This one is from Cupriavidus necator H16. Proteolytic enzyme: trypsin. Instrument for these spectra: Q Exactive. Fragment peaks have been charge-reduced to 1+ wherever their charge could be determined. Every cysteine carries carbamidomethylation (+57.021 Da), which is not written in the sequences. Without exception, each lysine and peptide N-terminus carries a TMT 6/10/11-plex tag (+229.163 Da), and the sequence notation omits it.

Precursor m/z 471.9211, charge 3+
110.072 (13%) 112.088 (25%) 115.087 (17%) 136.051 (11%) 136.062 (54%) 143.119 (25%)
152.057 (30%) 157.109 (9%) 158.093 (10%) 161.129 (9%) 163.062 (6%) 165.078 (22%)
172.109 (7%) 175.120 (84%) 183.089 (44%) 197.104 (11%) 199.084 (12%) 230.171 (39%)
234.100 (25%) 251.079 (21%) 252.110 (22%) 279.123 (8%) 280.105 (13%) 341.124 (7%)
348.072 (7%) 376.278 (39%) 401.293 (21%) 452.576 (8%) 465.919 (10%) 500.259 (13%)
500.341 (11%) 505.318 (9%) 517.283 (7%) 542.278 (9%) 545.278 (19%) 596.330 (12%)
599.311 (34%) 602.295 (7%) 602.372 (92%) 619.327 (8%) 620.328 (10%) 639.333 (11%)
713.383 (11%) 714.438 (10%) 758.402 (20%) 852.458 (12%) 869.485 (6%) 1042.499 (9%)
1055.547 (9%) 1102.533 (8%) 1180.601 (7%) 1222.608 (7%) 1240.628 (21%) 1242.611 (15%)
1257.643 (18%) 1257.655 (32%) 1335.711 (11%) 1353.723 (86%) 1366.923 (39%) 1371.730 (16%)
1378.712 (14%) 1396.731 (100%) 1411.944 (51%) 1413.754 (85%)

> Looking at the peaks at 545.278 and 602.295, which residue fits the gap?
That is a gap of 57.017, so it matches glycine (G) (residue mass 57.021).

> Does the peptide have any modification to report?
None to report.

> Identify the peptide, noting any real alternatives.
{"EGEGRPGGNRR": 0.99}

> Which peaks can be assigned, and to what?
175.120: y1
869.485: y8
1055.547: y10
545.278: b3
602.295: b4
758.402: b5
542.278: b9++
620.328: b10++
157.109: y1-H2O
158.093: y1-NH3
639.333: y6-NH3
852.458: y8-NH3
1222.608: b10-NH3
517.283: a3
465.919: parent-H2O+++
1413.754: parent
112.088: Imm-R-NH3
230.171: whole tag

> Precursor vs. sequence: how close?
With a calculated m/z of 471.9218, the error comes to -1.5 ppm.

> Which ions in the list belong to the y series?
y1, y8 and y10.

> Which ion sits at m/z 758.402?
m/z: 758.402 | Ion: b5 | Description: the first 5 residues (EGEGR), charge 1+